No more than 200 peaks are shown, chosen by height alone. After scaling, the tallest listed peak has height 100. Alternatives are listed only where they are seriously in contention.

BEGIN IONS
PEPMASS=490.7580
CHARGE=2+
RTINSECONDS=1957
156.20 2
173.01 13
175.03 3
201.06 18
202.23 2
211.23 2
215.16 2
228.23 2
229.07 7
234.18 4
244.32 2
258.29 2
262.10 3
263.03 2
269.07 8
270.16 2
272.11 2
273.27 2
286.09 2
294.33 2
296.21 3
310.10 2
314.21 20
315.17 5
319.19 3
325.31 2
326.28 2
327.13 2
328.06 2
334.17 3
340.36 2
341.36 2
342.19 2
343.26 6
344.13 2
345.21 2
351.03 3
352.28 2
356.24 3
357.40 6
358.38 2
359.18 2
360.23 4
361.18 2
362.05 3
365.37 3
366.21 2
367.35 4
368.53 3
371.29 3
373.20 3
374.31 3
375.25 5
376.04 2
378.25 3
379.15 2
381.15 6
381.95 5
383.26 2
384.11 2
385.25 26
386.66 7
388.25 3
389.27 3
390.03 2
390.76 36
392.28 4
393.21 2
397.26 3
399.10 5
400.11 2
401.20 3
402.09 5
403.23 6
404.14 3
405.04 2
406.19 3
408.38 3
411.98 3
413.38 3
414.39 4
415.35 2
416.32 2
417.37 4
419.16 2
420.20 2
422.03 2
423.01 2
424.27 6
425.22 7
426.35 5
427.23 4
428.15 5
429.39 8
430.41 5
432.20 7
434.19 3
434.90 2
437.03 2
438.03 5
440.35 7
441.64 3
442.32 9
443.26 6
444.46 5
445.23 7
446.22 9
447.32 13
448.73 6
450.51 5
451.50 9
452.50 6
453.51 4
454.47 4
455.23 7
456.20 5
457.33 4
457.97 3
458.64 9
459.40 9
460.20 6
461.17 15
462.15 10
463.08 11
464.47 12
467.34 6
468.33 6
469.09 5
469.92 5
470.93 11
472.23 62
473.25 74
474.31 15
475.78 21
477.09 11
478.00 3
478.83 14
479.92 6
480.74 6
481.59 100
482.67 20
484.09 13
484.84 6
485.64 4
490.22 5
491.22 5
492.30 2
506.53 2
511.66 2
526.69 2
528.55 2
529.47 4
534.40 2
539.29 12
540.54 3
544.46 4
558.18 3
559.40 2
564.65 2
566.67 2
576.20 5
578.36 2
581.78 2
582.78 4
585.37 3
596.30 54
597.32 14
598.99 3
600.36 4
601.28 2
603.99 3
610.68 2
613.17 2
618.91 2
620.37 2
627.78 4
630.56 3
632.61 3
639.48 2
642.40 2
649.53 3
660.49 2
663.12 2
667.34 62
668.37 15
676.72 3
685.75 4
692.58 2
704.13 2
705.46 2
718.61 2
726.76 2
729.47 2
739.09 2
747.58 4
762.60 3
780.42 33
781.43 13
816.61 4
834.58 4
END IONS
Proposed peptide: SLIAGSAM[Oxidation]SK 0.99
Chemical formula: C40H73N11O15S; Error: +0.6 ppm; Explained intensity: 34%; Backbone bonds with an ion: 7 of 9; Peptide ends: one end was not made by the enzyme; Order not shown by the fragments: S6-A7, S9-K10
Interpreted peaks:
m/z 173.01: a2
m/z 201.06: b2
m/z 234.18: y2
m/z 296.21: b3-H2O
m/z 314.21: b3
m/z 385.25: b4
m/z 390.76: y8²⁺
m/z 424.27: b5-H2O
m/z 442.32: b5
m/z 447.32: y9²⁺
m/z 481.59: prec-H2O²⁺
m/z 539.29: y5
m/z 596.30: y6
m/z 597.32: y6 M+1
m/z 600.36: b7
m/z 601.28: b7 M+1
m/z 667.34: y7
m/z 668.37: y7 M+1
m/z 780.42: y8
m/z 781.43: y8 M+1

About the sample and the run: In terms of species, the sample is from Homo sapiens. Digest: trypsin. MS instrument: LTQ Orbitrap Velos | fragmentation: CID. Fragment m/z values are accurate only to about 0.5.